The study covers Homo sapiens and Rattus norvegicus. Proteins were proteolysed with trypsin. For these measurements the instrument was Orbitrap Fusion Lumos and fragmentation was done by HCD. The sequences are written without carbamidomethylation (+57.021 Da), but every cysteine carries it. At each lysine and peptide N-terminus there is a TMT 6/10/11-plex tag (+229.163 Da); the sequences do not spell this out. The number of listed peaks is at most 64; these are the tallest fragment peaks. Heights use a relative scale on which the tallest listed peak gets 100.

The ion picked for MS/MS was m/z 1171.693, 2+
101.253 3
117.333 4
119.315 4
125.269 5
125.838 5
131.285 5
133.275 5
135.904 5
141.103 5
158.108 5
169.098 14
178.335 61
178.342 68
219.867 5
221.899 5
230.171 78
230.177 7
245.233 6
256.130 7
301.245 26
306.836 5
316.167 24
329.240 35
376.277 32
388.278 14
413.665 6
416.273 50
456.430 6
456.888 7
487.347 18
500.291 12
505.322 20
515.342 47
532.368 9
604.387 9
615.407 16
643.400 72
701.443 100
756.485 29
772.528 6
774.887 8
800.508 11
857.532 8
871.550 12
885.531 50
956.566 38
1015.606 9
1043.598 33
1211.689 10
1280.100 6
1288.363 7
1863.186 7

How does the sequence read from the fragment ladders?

The precursor, m/z 1171.693 with charge state 2+, has neutral mass 2341.371 Da.

y series, C-terminal residue first, counted from water plus a proton (19.018):
y1 376.277: +357.259 = K(+229.16)
y2 505.322: +129.045 = E
y3 604.387: +99.065 = V
y4 701.443: +97.056 = P
y5 800.508: +99.065 = V
y6 871.550: +71.042 = A
The last y ion falls 1470.83 short of MH+, which corresponds to residues left unassigned

Starting from a proton (1.007), the b series reads from the N-terminus:
b1 329.240: +328.233 = V with the terminal +229.16
b2 416.273: +87.033 = S
b3 515.342: +99.069 = V
b4 643.400: +128.058 = Q
b5 756.485: +113.085 = L/I
b6 885.531: +129.046 = E
b7 956.566: +71.035 = A
b8 1043.598: +87.032 = S
b10 1211.689: +168.091 = a gap that could be A + P

The complement of y 871.550 lies 260.15 from b 1211.689: a gap that could be F + L/I

The steps fix VSVQLEAS(168.091 Da)(260.15 Da)AVPVEK, where a mass stands for residues that they leave open. Read L as L or I.

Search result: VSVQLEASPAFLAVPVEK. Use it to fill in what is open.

PA weighs 168.090, for the gap of 168.091.
FL weighs 260.152, for the gap of 260.15.
Its calculated mass is 2341.366 Da, and the precursor gives 2341.371.

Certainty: 99%
Ions assigned:
701.443 y4
230.171 tag ion
643.400 b4
885.531 b6
416.273 b2
515.342 b3
956.566 b7
329.240 b1
1043.598 b8
376.277 y1
756.485 b5
301.245 a1
316.167 int(PAF)
505.322 y2
487.347 a3
615.407 a4
169.098 int(PA)
388.278 a2
871.550 y6
500.291 int(PAFLA)
800.508 y5
1211.689 b10
1015.606 a8
604.387 y3
857.532 a6
256.130 int(ASP)
141.103 int(PA-CO)